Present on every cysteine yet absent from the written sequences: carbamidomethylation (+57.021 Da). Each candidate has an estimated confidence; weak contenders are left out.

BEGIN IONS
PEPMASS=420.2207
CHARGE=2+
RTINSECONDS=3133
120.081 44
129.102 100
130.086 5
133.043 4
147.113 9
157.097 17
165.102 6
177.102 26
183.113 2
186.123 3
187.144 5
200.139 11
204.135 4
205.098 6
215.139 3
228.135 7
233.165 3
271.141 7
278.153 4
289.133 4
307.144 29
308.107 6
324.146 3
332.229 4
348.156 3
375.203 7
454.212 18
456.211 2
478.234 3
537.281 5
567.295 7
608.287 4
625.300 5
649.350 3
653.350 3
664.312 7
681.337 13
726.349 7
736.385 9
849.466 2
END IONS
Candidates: {"ITFAEMK": "confident"}
Error: +1.2 ppm | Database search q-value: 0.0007 | Protein match: AMP-binding protein (GQ588_09185, A0A857DHM1) | Position in protein: 65-71 | Protein's organism: Dehalobacter restrictus | Residues whose order the peaks leave open: A4-E5
Annotated peaks:
120.081 immonium F
129.102 y1-H2O
130.086 y1-NH3
147.113 y1
187.144 a2
215.139 b2
278.153 y2
348.156 internal FAE
478.234 y4
625.300 y5
726.349 y6

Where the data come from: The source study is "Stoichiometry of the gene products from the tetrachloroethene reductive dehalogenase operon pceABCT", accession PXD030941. Sampled organism(s): Dehalobacter restrictus. The sample was digested using trypsin. Spectra were acquired by HCD fragmentation; the instrument was Orbitrap Exploris 480.